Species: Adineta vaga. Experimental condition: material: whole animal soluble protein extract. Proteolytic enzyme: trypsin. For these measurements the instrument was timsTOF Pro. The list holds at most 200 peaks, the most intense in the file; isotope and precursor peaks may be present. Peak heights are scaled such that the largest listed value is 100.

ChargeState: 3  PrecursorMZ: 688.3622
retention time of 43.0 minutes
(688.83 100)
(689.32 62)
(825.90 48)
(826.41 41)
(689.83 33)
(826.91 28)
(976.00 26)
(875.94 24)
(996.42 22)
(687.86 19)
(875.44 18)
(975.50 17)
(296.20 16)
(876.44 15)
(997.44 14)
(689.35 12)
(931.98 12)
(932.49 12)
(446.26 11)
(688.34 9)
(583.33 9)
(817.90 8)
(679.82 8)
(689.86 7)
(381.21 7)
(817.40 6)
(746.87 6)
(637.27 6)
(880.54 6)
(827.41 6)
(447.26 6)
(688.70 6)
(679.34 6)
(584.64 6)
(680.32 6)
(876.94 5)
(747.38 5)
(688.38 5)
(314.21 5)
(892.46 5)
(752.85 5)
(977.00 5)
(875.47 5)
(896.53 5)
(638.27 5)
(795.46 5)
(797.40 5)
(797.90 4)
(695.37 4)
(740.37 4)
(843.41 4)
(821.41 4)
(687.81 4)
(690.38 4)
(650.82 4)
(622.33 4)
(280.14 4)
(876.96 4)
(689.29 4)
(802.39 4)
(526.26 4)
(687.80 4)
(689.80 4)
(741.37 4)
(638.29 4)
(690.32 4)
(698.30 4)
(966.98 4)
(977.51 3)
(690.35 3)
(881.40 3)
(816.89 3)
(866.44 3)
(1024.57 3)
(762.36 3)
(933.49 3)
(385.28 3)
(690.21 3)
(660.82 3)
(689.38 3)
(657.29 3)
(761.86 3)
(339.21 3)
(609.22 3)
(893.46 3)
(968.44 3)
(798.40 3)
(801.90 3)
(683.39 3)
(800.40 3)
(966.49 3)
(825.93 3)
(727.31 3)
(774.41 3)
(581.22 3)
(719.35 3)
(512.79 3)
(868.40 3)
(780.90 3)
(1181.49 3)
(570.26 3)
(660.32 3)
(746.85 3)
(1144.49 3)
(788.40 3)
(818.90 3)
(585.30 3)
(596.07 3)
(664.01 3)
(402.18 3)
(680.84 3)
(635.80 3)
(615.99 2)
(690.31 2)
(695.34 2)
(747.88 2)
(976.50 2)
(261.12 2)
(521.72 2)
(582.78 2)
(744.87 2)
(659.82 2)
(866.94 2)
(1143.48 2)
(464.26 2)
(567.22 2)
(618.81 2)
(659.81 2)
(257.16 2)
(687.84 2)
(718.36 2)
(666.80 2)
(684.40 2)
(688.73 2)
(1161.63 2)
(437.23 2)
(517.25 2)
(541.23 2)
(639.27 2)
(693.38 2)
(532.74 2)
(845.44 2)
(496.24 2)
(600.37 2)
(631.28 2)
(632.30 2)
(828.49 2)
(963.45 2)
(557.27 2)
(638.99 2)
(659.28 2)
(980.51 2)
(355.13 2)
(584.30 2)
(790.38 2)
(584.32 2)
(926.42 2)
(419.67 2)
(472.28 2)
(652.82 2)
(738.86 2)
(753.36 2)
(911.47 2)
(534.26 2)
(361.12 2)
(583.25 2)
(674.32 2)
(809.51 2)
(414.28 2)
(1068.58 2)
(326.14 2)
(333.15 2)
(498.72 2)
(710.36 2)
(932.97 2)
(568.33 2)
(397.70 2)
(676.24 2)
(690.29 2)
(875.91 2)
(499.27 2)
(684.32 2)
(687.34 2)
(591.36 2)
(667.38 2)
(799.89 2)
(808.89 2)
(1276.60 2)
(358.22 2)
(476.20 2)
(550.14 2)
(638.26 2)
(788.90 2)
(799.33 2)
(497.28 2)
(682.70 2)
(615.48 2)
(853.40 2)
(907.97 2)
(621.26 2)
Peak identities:
  296.20 b3-H2O
  314.21 b3
  446.26 y4
  447.26 y4 iso1
  512.79 y9++
  583.33 y5
  718.36 y12++
  746.87 y13++
  747.38 y13++ iso1
  747.88 y13++ iso2
  788.40 b8
  795.46 y7
  797.40 y14++
  797.90 y14++ iso1
  798.40 y14++ iso2
  800.40 b15-H2O++
  816.89 y15-H2O++
  817.40 y15-NH3++
  817.90 y15-NH3++ iso1
  825.90 y15++
  826.41 y15++ iso1
  826.91 y15++ iso2
  827.41 y15++ iso3
  866.44 y16-H2O++
  866.94 y16-H2O++ iso1
  875.44 y16++
  875.94 y16++ iso1
  876.44 y16++ iso2
  892.46 b17-H2O++
  896.53 y8
  931.98 y17++
  932.49 y17++ iso1
  966.49 y18-H2O++
  966.98 y18-H2O++ iso1
  975.50 y18++
  976.00 y18++ iso1
  976.50 y18++ iso2
  977.00 y18++ iso3
  1024.57 y9
  1161.63 y10
Peptide call: ISLVGTGC[Carbamidomethyl]NHQTLVHLADK (confidence 0.99)
Modified residues: carbamidomethylation on C8 | Elemental formula: C88H147N27O28S | Share of listed intensity explained: 35% | Residues the ladder does not order: L13-V14, L16-K19